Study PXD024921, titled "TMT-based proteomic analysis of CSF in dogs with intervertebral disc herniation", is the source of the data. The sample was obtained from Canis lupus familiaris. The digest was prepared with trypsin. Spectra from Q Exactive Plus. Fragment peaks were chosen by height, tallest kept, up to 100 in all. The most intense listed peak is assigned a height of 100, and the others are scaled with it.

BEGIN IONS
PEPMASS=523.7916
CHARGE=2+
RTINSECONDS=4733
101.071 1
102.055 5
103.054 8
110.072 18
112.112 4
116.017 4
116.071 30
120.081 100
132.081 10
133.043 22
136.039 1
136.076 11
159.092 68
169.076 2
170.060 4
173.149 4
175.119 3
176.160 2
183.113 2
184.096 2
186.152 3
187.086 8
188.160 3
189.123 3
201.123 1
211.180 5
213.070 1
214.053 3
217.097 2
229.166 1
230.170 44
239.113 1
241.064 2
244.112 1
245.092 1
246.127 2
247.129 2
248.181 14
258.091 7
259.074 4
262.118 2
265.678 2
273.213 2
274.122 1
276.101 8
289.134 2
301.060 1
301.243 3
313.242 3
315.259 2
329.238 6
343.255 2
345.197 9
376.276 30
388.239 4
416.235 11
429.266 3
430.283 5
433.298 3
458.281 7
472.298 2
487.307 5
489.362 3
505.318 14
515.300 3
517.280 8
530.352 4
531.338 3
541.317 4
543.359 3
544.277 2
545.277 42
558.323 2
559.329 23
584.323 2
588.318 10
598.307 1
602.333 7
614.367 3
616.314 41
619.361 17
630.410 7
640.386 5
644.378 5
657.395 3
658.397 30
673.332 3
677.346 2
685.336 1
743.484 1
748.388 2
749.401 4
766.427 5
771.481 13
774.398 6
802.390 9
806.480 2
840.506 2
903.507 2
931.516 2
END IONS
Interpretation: [TMT6plex]-VETVIC[Carbamidomethyl]P (0.98)
Modified residues: a TMT 6/10/11-plex tag on the N-terminus and carbamidomethylation on C6; Formula: C43[13C]4H80N9[15N]O14S; Monoisotopic mass: 1045.5681 Da; Share of listed intensity explained: 27%; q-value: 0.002; Neutral mass: 1045.569 Da; Termini: one end was not made by the enzyme; Residues the ladder does not order: none
Marked peaks: y1 (116.071); y2 (276.101); b1 (329.238); b2 (458.281); b3 (559.329); b4 (658.397); b5 (771.481); b6 (931.516); y2-H2O (258.091); b3-H2O (541.317); b4-H2O (640.386); a1 (301.243); a2 (430.283); a3 (531.338); a5 (743.484); imm(E) (102.055); imm(C(cam)) (133.043); intact tag (230.170)